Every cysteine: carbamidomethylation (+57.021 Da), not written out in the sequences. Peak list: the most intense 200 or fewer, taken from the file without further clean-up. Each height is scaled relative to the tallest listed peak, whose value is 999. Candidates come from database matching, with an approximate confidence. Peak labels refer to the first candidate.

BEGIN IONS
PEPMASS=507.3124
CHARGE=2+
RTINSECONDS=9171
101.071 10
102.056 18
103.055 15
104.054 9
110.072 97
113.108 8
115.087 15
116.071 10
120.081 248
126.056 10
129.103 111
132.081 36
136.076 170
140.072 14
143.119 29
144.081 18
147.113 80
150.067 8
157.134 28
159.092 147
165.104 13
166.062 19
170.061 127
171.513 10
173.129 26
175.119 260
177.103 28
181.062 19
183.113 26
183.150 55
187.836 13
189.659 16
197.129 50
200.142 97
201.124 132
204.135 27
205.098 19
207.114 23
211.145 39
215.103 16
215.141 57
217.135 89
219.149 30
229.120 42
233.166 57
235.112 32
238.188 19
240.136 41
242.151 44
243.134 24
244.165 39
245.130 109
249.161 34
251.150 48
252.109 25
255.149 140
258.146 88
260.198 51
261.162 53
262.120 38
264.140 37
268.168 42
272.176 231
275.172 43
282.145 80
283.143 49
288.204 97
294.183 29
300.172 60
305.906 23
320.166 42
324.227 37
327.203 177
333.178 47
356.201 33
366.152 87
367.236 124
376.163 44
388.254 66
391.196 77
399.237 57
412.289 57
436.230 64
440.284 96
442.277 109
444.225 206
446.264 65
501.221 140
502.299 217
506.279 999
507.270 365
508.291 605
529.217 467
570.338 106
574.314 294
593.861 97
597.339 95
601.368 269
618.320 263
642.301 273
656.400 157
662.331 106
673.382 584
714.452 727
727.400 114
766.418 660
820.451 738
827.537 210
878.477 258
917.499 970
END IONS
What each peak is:
147.11	y1 +K
275.17	y2 +Q
388.25	y3 +I
502.30	y4 +N
601.37	y5 +V
714.45	y6 +L
827.54	y7 +L
300.17	b2 +WL
129.10	y1-H2O
258.15	y2-NH3
272.18	a2
101.07	imm(Q)
159.09	imm(W)
Putative peptide: WLLVNIQK (confidence 99%)
Modified residues: none
Elemental formula: C49H80N12O11
Monoisotopic mass: 1012.6070 Da
Share of listed intensity explained: 16%
Backbone bonds with an ion: 7 of 7
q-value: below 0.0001
Protein match: Thioredoxin-like protein (BN1205_007620, B9Q2T2)
Position in protein: 213-220
Taxon: Toxoplasma gondii
Neutral mass: 1012.610 Da
Further peaks fit a co-eluting peptide: HGGNYLLFNLSER [z=3] - y1 175.12, b3 252.11, b4 366.15, y3 391.20, b5 529.22, y5 618.32, b6 642.30, y7 878.48

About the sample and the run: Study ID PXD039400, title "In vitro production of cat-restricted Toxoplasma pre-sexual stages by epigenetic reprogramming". The study covers Homo sapiens and Toxoplasma gondii RH. Sample details: strain: RH AP2XII-1 mAID / AP2XI-2 mAID; material: infected human foreskin fibroblast cells; genotype: AP2XII-1 and AP2XI-2 conditional double knockdown (auxin-inducible degron); treatment: indole-3-acetic acid (AP2 depletion); time: 48 h; medium: DMEM with 10% fetal bovine serum. The protein sample was treated with trypsin for digestion. MS/MS acquired on Q Exactive HF.